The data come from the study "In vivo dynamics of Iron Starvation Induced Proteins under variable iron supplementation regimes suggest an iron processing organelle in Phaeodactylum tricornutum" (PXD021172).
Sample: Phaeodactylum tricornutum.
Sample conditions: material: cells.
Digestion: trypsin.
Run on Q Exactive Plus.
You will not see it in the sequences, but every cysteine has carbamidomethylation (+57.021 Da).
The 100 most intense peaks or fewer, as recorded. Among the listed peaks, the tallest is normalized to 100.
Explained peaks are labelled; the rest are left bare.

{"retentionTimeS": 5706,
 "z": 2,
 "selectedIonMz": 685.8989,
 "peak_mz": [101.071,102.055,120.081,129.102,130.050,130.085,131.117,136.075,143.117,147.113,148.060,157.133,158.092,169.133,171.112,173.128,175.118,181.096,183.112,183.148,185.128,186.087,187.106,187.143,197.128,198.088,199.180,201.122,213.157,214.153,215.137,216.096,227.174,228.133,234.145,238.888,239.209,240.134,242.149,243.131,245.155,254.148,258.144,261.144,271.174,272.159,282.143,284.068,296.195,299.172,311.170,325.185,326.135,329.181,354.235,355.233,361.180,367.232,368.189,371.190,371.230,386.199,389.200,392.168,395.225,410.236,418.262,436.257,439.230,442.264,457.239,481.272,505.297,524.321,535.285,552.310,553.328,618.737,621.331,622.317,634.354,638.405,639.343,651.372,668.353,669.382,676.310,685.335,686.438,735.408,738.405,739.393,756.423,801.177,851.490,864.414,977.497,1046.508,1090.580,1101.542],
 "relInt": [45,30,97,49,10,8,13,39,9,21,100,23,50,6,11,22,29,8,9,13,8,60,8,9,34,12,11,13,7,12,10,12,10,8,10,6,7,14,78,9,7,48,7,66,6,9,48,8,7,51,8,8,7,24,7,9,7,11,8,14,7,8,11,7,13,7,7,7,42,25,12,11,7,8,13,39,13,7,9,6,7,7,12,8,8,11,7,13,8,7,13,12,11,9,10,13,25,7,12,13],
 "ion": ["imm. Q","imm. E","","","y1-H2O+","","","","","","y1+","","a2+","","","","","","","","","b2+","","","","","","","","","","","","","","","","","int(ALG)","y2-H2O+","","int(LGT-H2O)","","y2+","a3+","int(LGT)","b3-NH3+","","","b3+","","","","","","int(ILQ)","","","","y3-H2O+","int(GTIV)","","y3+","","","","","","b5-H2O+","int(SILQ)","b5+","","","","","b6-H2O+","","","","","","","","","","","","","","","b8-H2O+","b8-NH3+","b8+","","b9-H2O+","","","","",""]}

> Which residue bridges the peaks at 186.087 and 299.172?
The spacing of 113.085 matches leucine or isoleucine (L/I), whose residue mass is 113.084.

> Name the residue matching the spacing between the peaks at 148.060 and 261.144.
Observed 113.084, residue mass 113.084, matched to leucine or isoleucine (L/I).

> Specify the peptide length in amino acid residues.
Residue count: 13.

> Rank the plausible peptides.
1) NALGTIVSILQIE [0.99]

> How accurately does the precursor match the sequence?
Taking 685.8981 as the calculated m/z, the error equals +1.1 ppm.

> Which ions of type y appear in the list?
y1, y2 and y3.